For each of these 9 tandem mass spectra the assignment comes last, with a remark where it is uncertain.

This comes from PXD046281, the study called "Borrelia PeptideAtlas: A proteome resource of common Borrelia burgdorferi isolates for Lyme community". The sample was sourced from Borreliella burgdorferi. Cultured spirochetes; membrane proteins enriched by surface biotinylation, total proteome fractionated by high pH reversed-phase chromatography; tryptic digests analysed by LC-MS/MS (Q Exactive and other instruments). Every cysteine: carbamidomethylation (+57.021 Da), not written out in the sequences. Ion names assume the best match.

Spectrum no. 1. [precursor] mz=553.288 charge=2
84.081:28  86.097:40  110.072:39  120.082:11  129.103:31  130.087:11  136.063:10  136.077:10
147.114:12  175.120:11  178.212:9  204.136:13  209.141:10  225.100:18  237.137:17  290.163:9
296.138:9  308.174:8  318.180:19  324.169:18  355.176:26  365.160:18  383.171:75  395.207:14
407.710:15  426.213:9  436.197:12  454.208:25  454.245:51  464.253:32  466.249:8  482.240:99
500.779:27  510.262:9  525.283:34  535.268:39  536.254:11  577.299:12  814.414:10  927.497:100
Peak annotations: none made
Proposed peptide: unidentified
Observed mass: 1104.561 Da

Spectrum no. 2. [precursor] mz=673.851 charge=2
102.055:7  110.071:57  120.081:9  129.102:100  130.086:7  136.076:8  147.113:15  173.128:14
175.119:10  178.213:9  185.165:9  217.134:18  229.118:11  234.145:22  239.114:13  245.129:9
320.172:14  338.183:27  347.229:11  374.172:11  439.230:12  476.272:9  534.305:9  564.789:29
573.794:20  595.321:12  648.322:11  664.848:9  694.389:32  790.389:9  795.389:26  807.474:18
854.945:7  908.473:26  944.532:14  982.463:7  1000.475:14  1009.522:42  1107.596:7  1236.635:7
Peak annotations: {"imm. H": 110.071, "y(1)-H2O": 129.102, "y(1)-NH3": 130.086, "imm. Y": 136.076, "y(1)": 147.113, "y(2)": 234.145, "b(2)": 239.114, "b(3)-H2O": 320.172, "b(3)": 338.183, "y(3)": 347.229, "p-H2O^2": 664.848, "b(8)": 1000.475, "y(8)": 1009.522}
Proposed peptide: HTVN(deam)IRYDISK
Match probability: 0.90
Mods: deamidation on N4 | Observed mass: 1345.687 Da

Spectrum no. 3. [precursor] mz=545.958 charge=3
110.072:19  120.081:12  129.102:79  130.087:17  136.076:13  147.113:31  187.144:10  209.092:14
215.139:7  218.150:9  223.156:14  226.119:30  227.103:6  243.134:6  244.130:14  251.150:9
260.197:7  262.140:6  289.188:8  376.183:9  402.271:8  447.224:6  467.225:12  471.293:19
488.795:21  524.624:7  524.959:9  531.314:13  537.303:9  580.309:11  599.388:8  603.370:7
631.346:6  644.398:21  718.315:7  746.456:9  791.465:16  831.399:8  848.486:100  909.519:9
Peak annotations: {"imm. H": 110.072, "imm. F": 120.081, "y(1)-H2O": 129.102, "y(1)-NH3": 130.087, "imm. Y": 136.076, "y(1)": 147.113, "a(2)": 223.156, "b(2)": 251.150, "y(2)": 260.197, "b(4)": 467.225, "y(4)": 471.293, "p-CH4SO^3": 524.624, "p-CH4SO^3 13C": 524.959, "b(5)": 580.309, "y(5)": 599.388, "y(6)": 746.456, "y(7)": 909.519}
Proposed peptide: HIDTIM(ox)YFKPNIK
Match probability: 0.99
Mods: oxidation on M6 | Observed mass: 1634.852 Da

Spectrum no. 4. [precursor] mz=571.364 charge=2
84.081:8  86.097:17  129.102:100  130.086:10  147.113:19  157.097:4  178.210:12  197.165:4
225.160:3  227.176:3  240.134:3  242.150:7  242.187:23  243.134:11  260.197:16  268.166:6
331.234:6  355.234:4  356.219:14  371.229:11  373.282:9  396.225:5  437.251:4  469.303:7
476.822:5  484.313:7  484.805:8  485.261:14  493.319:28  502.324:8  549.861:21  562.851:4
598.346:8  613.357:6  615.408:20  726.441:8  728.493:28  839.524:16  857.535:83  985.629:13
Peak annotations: {"imm. K-NH3": 84.081, "imm. L/I": 86.097, "y(1)-H2O": 129.102, "y(1)-NH3": 130.086, "y(1)": 147.113, "IL internal": 227.176, "y(2)-H2O": 242.187, "EI internal": 243.134, "y(2)": 260.197, "EIL internal": 356.219, "KEI internal": 371.229, "y(3)": 373.282, "ILEI internal": 469.303, "y(4)-H2O": 484.313, "y(8)-NH3^2": 484.805, "EILE internal": 485.261, "y(8)^2": 493.319, "y(4)": 502.324, "y(5)": 615.408, "y(6)": 728.493, "y(7)-H2O": 839.524, "y(7)": 857.535, "y(8)": 985.629}
Proposed peptide: (ac)-LKEILEILK as its M+1 isotope
Match probability: 0.90
Mods: acetylation on the N-terminus | Observed mass: 1140.713 Da (M+1 peak)

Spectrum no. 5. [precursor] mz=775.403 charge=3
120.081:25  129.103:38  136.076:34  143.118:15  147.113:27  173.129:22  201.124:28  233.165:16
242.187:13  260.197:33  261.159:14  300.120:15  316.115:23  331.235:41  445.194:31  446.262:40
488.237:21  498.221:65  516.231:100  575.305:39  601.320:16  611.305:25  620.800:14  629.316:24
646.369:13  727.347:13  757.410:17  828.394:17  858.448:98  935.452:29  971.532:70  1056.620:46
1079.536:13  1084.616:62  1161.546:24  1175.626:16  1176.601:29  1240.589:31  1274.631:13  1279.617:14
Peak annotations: none made
Proposed peptide: not identified
Observed mass: 2323.187 Da

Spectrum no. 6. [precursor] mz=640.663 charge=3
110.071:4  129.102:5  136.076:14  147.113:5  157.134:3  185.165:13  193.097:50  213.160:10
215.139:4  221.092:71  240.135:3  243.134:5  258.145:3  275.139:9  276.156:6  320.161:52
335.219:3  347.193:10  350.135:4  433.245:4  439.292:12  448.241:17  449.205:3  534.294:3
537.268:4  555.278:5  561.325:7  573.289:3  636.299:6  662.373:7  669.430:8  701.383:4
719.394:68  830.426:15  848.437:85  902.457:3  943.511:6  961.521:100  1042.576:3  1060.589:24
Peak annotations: none made
Proposed peptide: no peptide assigned
Observed mass: 1918.967 Da

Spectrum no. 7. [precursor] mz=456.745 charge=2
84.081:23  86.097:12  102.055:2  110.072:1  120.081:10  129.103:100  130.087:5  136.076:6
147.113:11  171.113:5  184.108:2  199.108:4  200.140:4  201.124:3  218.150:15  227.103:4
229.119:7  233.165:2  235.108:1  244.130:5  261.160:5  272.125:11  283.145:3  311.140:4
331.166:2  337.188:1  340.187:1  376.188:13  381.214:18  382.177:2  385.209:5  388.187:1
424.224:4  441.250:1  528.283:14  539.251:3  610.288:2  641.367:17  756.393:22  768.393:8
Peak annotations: none made
Proposed peptide: no reliable match
Observed mass: 911.475 Da

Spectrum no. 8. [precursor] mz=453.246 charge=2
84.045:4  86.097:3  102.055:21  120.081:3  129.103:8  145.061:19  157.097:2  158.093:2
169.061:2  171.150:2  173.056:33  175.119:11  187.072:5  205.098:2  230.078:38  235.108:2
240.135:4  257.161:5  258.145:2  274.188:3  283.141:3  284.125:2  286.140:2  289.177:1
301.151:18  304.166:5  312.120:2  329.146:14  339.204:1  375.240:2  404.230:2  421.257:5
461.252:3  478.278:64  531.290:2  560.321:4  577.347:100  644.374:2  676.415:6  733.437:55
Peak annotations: {"imm. E-H2O": 84.045, "imm. E": 102.055, "imm. F": 120.081, "GV-CO internal": 129.103, "GV internal": 157.097, "y(1)-NH3": 158.093, "y(1)": 175.119, "GF internal": 205.098, "y(2)-NH3": 257.161, "y(2)": 274.188, "y(5)^2": 289.177, "VGF internal": 304.166, "y(3)-NH3": 404.230, "y(3)": 421.257, "y(4)-NH3": 461.252, "y(4)": 478.278, "y(5)-NH3": 560.321, "y(5)": 577.347, "y(6)": 676.415, "y(7)": 733.437}
Proposed peptide: (ac)-EGVVGFVR as its M+1 isotope
Match probability: 0.90
Mods: acetylation on the N-terminus | Observed mass: 904.477 Da (M+1 peak)

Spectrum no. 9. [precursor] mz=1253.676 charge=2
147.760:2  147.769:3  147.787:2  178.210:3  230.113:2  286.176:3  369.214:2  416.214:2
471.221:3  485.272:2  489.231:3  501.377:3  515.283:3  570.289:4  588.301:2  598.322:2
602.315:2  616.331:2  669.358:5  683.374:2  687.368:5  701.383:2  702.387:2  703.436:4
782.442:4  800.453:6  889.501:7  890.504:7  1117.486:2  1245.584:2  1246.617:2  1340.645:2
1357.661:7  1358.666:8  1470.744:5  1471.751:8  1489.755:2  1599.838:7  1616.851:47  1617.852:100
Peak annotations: none made
Proposed peptide: unidentified
Observed mass: 2505.337 Da